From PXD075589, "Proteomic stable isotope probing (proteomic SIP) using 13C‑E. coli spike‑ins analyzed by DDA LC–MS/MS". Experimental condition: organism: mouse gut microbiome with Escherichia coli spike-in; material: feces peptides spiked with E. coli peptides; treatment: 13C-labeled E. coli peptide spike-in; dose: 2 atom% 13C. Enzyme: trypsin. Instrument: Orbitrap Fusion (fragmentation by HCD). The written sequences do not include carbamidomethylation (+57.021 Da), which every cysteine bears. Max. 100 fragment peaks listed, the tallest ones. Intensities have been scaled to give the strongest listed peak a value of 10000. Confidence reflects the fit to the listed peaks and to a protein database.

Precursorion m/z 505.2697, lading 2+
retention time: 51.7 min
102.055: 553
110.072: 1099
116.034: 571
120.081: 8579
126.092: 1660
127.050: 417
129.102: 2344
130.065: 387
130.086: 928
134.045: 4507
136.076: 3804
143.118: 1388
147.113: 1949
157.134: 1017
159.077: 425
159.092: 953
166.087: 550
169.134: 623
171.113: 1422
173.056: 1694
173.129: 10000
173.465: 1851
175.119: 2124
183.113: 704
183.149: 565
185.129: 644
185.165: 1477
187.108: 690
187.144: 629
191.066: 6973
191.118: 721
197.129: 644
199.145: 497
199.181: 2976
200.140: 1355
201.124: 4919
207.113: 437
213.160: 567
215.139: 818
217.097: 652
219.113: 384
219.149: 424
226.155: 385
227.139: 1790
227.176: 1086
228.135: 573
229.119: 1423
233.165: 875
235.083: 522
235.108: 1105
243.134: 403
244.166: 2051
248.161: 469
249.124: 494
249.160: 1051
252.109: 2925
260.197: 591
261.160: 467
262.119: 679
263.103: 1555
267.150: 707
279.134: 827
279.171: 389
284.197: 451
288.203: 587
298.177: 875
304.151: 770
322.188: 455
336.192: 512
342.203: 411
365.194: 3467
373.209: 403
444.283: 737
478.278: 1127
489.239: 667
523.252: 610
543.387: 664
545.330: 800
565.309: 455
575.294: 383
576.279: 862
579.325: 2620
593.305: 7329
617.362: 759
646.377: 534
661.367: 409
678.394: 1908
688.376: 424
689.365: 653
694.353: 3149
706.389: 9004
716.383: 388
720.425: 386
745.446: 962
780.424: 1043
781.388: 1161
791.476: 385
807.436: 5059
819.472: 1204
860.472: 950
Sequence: NHILDIIGD
Match confidence: 99%
Chemical formula: C44H72N12O15
Theoretical neutral mass: 1008.5240 Da
Error: +0.8 ppm
Explained intensity: 32%
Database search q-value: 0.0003
Residues whose order the peaks leave open: N1-H2
Peak labels:
m/z 134.05: y1
m/z 191.07: y2
m/z 304.15: y3
m/z 252.11: b2
m/z 365.19: b3
m/z 478.28: b4
m/z 593.31: b5
m/z 706.39: b6
m/z 819.47: b7
m/z 116.03: y1-H2O
m/z 173.06: y2-H2O
m/z 235.08: b2-NH3
m/z 575.29: b5-H2O
m/z 576.28: b5-NH3
m/z 688.38: b6-H2O
m/z 689.37: b6-NH3
m/z 565.31: a5
m/z 678.39: a6
m/z 791.48: a7
m/z 284.20: int IIG
m/z 342.20: int ILD
m/z 110.07: immonium H